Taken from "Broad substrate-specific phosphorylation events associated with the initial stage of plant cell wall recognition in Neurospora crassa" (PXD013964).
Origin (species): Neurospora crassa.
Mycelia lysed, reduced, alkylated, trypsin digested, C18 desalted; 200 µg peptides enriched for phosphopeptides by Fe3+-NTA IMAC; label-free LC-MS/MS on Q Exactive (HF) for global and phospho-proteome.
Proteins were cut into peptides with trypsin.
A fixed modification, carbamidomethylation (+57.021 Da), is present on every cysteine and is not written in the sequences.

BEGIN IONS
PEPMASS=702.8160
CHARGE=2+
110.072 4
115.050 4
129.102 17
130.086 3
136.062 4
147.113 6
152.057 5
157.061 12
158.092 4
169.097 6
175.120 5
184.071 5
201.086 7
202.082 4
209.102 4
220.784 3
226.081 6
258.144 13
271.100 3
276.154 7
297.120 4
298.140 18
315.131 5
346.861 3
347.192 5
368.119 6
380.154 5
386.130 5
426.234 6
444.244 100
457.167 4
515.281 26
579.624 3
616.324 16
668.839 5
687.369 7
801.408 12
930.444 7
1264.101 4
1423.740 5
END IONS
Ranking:
* GGSSDAENATAPAEK (0.99)
Modified residues: none | Chemical formula: C55H89N17O26 | Cleavages seen: 11 of 14 | Protein: calcium/calmodulin-dependent protein kinase (camk-1, V5IQT6) | Position in protein: 354-368 | Protein's organism: Neurospora crassa
Fragment matches: y1 at 147.113, y2 at 276.154, y3 at 347.192, y4 at 444.244, y5 at 515.281, y6 at 616.324, y7 at 687.369, y8 at 801.408, y9 at 930.444, b2 at 115.050, b3 at 202.082, y1-H2O at 129.102, y1-NH3 at 130.086, y2-H2O at 258.144, y4-H2O at 426.234, b3-H2O at 184.071, b4-H2O at 271.100, b5-H2O at 386.130, b6-H2O at 457.167, int(AP) at 169.097, int(AE) at 201.086, int(AEN-H2O) at 297.120, int(PAE) at 298.140, int(AEN) at 315.131